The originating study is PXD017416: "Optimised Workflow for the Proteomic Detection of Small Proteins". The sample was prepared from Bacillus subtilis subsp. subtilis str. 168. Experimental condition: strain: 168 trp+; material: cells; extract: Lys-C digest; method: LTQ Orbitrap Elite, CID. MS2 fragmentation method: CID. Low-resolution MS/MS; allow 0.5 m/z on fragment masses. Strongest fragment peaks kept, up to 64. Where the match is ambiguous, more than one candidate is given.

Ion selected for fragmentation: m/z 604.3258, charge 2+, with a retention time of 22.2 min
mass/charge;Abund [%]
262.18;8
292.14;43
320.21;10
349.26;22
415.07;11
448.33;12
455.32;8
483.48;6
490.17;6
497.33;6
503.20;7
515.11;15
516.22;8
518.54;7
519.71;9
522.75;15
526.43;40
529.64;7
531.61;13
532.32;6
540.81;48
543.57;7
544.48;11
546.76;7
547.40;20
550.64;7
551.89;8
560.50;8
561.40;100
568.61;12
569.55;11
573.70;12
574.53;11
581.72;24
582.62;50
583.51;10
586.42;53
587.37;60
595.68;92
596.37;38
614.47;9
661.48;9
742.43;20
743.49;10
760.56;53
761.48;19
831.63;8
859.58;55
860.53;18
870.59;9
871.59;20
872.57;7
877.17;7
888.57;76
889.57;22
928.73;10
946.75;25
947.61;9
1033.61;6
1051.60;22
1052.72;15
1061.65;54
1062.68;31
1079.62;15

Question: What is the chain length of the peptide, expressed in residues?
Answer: Its length is 10 residues.

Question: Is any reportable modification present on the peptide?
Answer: Yes. Mods: carbamidomethylation on the N-terminus.

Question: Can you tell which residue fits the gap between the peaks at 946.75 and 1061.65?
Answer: Subtraction gives 114.90, which matches the residue mass of aspartate (D) (115.03).

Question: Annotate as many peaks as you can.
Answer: [(262.18, "y2"), (349.26, "y3"), (547.40, "y5"), (760.56, "y7"), (888.57, "y8"), (1051.60, "y9"), (526.43, "y9++"), (320.21, "b2"), (661.48, "b5"), (859.58, "b7"), (946.75, "b8"), (1061.65, "b9"), (870.59, "y8-H2O"), (871.59, "y8-NH3"), (292.14, "a2"), (448.33, "y4 or b3"), (742.43, "b6-H2O or y7-H2O"), (595.68, "prec-H2O++"), (761.48, "y7 isotope"), (860.53, "b7 isotope"), (872.57, "y8-NH3 isotope"), (889.57, "y8 isotope"), (947.61, "b8 isotope"), (1052.72, "y9 isotope"), (1062.68, "b9 isotope")]

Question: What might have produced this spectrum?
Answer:
1. (+57.02)-VYQGRVVSDK	probable, 90%